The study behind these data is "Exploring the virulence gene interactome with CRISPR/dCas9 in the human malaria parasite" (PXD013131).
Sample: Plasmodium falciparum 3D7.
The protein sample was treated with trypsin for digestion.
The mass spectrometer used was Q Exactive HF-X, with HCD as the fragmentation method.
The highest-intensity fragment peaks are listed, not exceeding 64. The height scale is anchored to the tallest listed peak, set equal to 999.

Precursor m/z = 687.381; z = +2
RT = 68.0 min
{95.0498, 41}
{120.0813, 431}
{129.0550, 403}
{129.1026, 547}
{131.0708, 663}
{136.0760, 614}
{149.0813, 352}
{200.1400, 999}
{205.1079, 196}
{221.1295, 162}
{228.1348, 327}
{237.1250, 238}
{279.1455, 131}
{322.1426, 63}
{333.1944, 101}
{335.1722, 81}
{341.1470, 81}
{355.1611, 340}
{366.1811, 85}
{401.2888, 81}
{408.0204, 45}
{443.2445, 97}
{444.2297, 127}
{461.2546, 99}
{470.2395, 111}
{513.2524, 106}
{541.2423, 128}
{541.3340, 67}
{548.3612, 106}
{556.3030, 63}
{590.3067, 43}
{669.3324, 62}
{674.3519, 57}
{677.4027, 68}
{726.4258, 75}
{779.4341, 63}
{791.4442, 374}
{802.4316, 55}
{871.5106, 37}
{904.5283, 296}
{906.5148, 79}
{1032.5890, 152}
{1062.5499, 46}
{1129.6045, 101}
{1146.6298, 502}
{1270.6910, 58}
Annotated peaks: {"401.2888": "y3 +ILR", "548.3612": "y4 +F", "677.4027": "y5 +E", "791.4442": "y6 +N", "904.5283": "y7 +I", "1032.5890": "y8 +Q", "1146.6298": "y9 +N", "228.1348": "b2 +NI", "470.2395": "b4 +NQ", "1129.6045": "y9-NH3", "200.1400": "a2", "120.0813": "Imm-F"}
Call: NINQINEFILR, near certain
Mods: none
Theoretical neutral mass: 1372.7463 Da
Matched intensity: 40%
Bond coverage: 7 of 10
Source protein: Structural maintenance of chromosomes protein 3 homolog (PFD0685c, Q8I1U7)
Position in protein: 324-334
Species: Plasmodium falciparum
Neutral mass: 1372.747 Da
Order not fixed by the main ion series: N1-I2, I9-R11